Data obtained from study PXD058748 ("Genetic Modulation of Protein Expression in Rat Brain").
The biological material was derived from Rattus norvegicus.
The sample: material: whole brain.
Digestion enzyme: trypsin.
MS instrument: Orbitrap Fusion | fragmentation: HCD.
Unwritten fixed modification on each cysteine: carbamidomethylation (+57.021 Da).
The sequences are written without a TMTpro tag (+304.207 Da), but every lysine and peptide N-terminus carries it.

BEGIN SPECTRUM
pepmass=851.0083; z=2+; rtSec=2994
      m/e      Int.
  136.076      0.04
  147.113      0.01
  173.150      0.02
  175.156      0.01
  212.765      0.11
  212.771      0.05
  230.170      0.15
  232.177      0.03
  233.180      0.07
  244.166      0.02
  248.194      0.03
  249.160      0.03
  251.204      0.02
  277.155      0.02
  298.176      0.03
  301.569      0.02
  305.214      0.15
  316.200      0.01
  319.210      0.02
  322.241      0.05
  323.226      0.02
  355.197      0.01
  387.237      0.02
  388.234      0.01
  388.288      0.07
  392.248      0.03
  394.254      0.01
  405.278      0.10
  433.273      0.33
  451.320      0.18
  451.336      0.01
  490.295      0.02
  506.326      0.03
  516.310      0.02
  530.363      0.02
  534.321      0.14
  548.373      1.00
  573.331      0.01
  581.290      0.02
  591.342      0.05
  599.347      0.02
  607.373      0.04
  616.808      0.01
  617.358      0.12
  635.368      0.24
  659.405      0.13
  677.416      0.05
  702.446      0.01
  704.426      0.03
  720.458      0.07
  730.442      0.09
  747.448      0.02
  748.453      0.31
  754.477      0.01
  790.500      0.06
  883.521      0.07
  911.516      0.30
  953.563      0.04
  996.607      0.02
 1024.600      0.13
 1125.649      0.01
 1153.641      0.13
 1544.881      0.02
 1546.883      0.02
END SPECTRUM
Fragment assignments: 136.076 imm. Y; 249.160 int(LY-CO); 277.155 int(LY); 305.214 tag ion; 387.237 y4-NH3 2+; 405.278 a1; 433.273 b1; 451.320 y1; 506.326 a2; 516.310 b2-H2O; 530.363 y2-H2O; 534.321 b2; 548.373 y2; 607.373 a3; 617.358 b3-H2O; 635.368 b3; 659.405 y3-H2O; 677.416 y3; 720.458 a4; 730.442 b4-H2O; 748.453 b4; 790.500 y4; 883.521 a5; 911.516 b5; 953.563 y5; 996.607 a6; 1024.600 b6; 1125.649 a7; 1153.641 b7
Ranking:
1) QTTLYLEPK (firm)
Modified residues: only the fixed ones; Monoisotopic mass: 1700.0006 Da; Precursor error: +0.9 ppm; Share of listed intensity explained: 79%; Bond coverage: 8 of 8; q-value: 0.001; Organism: Rattus norvegicus; Observed mass: 1700.002 Da; Order not shown by the fragments: none